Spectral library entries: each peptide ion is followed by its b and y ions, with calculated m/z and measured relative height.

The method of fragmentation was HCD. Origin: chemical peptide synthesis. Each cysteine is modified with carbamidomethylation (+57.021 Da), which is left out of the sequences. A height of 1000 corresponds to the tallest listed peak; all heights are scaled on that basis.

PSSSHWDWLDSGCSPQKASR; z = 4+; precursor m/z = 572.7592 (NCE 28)
ion 175.119: 28 "y1"
ion 185.092: 57 "b2"
ion 248.611: 31 "b5++"
ion 262.151: 21 "y2"
ion 333.188: 45 "y3"
ion 341.651: 75 "b6++"
ion 343.701: 72 "y6++"
ion 387.217: 29 "y7++"
ion 398.184: 10 "y11+++"
ion 399.164: 317 "b7++"
ion 435.879: 20 "y12+++"
ion 461.283: 34 "y4"
ion 467.232: 24 "y8++"
ion 492.204: 224 "b8++"
ion 495.743: 138 "y9++"
ion 496.215: 161 "b5"
ion 497.905: 20 "y13+++"
ion 536.247: 20 "y14+++"
ion 539.259: 402 "y10++"
ion 548.746: 83 "b9++"
ion 589.342: 16 "y5"
ion 596.772: 1000 "y11++"
ion 598.274: 59 "y15+++"
ion 606.259: 115 "b10++"
ion 643.960: 28 "y16+++"
ion 649.775: 17 "b11++"
ion 653.314: 407 "y12++"
ion 672.971: 31 "y17+++"
ion 682.294: 30 "b6"
ion 686.394: 100 "y6"
ion 701.982: 169 "y18+++"
ion 730.992: 469 "y19+++"
ion 746.354: 236 "y13++"
ion 773.426: 52 "y7"
ion 797.321: 109 "b7"
ion 803.868: 167 "y14++"
ion 896.907: 59 "y15++"
ion 983.401: 80 "b8"
ion 1192.537: 15 "y11"

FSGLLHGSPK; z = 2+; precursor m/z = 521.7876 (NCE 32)
ion 147.113: 151 "y1"
ion 235.108: 515 "b2"
ion 244.166: 601 "y2"
ion 263.143: 111 "y5++"
ion 292.129: 420 "b3"
ion 319.685: 186 "y6++"
ion 331.198: 212 "y3"
ion 376.227: 109 "y7++"
ion 388.219: 573 "y4"
ion 400.208: 15 "b8++"
ion 404.737: 613 "y8++"
ion 448.253: 952 "y9++"
ion 518.297: 38 "b5"
ion 525.278: 1000 "y5"
ion 638.362: 790 "y6"
ion 655.356: 91 "b6"
ion 712.378: 57 "b7"
ion 751.446: 151 "y7"
ion 799.410: 152 "b8"
ion 808.468: 969 "y8"
ion 895.500: 800 "y9"

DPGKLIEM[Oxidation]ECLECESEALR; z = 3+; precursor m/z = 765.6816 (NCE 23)
ion 175.119: 319 "y1"
ion 288.203: 137 "y2"
ion 359.240: 221 "y3"
ion 398.203: 56 "b4"
ion 432.698: 321 "y7++"
ion 488.283: 151 "y4"
ion 497.219: 152 "y8++"
ion 515.250: 162 "b9++"
ion 553.761: 140 "y9++"
ion 575.315: 465 "y5"
ion 595.265: 430 "b10++"
ion 624.372: 223 "b6"
ion 633.776: 134 "y10++"
ion 651.807: 380 "b11++"
ion 698.298: 40 "y11++"
ion 704.357: 452 "y6"
ion 716.328: 494 "b12++"
ion 753.414: 169 "b7"
ion 771.815: 200 "y12++"
ion 796.344: 181 "b13++"
ion 836.337: 122 "y13++"
ion 860.865: 179 "b14++"
ion 864.388: 1000 "y7"
ion 900.450: 121 "b8"
ion 904.381: 53 "b15++"
ion 949.421: 55 "y15++"
ion 968.902: 45 "b16++"
ion 993.431: 822 "y8"
ion 1029.492: 183 "b9"
ion 1041.979: 106 "y17++"
ion 1060.963: 99 "b18++"
ion 1106.515: 318 "y9"
ion 1189.523: 161 "b10"
ion 1302.607: 57 "b11"
ion 1431.649: 50 "b12"

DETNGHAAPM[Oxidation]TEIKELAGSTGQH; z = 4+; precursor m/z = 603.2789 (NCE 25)
ion 156.077: 269 "y1"
ion 221.606: 30 "y4++"
ion 245.077: 440 "b2"
ion 265.122: 24 "y5++"
ion 327.628: 12 "b6++"
ion 329.151: 17 "y7++"
ion 341.157: 69 "y3"
ion 346.124: 53 "b3"
ion 398.665: 29 "b8++"
ion 442.204: 90 "y4"
ion 447.191: 31 "b9++"
ion 514.262: 23 "y10++"
ion 520.709: 30 "b10++"
ion 529.237: 70 "y5"
ion 538.931: 490 "y15+++"
ion 547.579: 18 "b15+++"
ion 570.804: 124 "y11++"
ion 585.274: 53 "b16+++"
ion 586.258: 273 "y6"
ion 631.976: 33 "y18+++"
ion 635.325: 37 "y12++"
ion 650.983: 107 "y19+++"
ion 657.295: 124 "y7"
ion 685.849: 177 "y13++"
ion 688.997: 216 "y20+++"
ion 722.680: 1000 "y21+++"
ion 725.285: 30 "b7"
ion 759.367: 47 "y14++"
ion 765.694: 26 "y22+++"
ion 770.379: 40 "y8"
ion 796.322: 226 "b8"
ion 807.893: 130 "y15++"
ion 820.865: 59 "b15++"
ion 843.412: 24 "y16++"
ion 877.407: 55 "b16++"
ion 878.930: 38 "y17++"
ion 899.422: 32 "y9"
ion 912.925: 25 "b17++"

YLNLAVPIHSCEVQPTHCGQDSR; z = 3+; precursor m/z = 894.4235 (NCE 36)
ion 175.119: 250 "y1"
ion 262.151: 702 "y2"
ion 277.155: 345 "b2"
ion 391.198: 635 "b3"
ion 562.258: 113 "y5"
ion 722.289: 344 "y6"
ion 859.348: 253 "y7"
ion 899.373: 339 "y15++"
ion 1004.442: 380 "y17++"
ion 1057.448: 1000 "y9"
ion 1185.507: 134 "y10"
ion 1660.680: 125 "y14"

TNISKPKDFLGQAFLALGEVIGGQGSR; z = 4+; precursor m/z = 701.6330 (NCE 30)
ion 175.119: 32 "y1"
ion 216.098: 171 "b2"
ion 262.151: 12 "y2"
ion 319.172: 54 "y3"
ion 329.182: 77 "b3"
ion 337.683: 76 "y7++"
ion 387.217: 15 "y8++"
ion 416.214: 53 "b4"
ion 447.231: 30 "y4"
ion 504.252: 223 "y5"
ion 516.612: 5 "b14+++"
ion 544.309: 20 "b5"
ion 554.307: 15 "b15+++"
ion 561.274: 1000 "y6"
ion 577.986: 24 "b16+++"
ion 601.332: 13 "b11++"
ion 615.680: 10 "b17+++"
ion 634.688: 18 "b18+++"
ion 641.362: 3 "b6"
ion 674.358: 504 "y7"
ion 700.880: 42 "b13++"
ion 773.426: 99 "y8"
ion 774.414: 116 "b14++"
ion 786.434: 13 "b23+++"
ion 830.956: 106 "b15++"
ion 866.475: 254 "b16++"
ion 884.484: 12 "b8"
ion 902.469: 39 "y9"
ion 923.017: 80 "b17++"
ion 951.528: 86 "b18++"
ion 959.490: 96 "y10"
ion 1016.049: 203 "b19++"
ion 1065.583: 44 "b20++"
ion 1072.575: 18 "y11"
ion 1143.612: 10 "y12"
ion 1144.636: 17 "b10"
ion 1329.716: 5 "b12"
ion 1400.753: 10 "b13"
ion 1403.764: 15 "y14"

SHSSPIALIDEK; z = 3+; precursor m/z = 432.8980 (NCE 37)
ion 147.113: 725 "y1"
ion 225.098: 1000 "b2"
ion 248.611: 51 "b5++"
ion 276.155: 803 "y2"
ion 312.130: 299 "b3"
ion 391.182: 787 "y3"
ion 399.162: 955 "b4"
ion 496.215: 317 "b5"
ion 504.266: 491 "y4"
ion 609.299: 206 "b6"
ion 617.350: 278 "y5"
ion 680.336: 81 "b7"
ion 688.388: 361 "y6"

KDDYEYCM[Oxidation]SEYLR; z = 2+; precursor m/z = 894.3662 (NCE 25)
ion 175.119: 338 "y1"
ion 244.129: 372 "b2"
ion 288.203: 135 "y2"
ion 359.156: 642 "b3"
ion 451.266: 335 "y3"
ion 522.219: 226 "b4"
ion 580.309: 108 "y4"
ion 651.262: 521 "b5"
ion 667.341: 300 "y5"
ion 814.325: 416 "b6"
ion 974.407: 756 "y7"
ion 1121.391: 33 "b8"
ion 1137.470: 1000 "y8"
ion 1208.423: 42 "b9"
ion 1266.513: 523 "y9"
ion 1337.466: 134 "b10"
ion 1429.576: 521 "y10"
ion 1500.529: 75 "b11"
ion 1544.603: 322 "y11"
ion 1613.613: 132 "b12"
ion 1659.630: 499 "y12"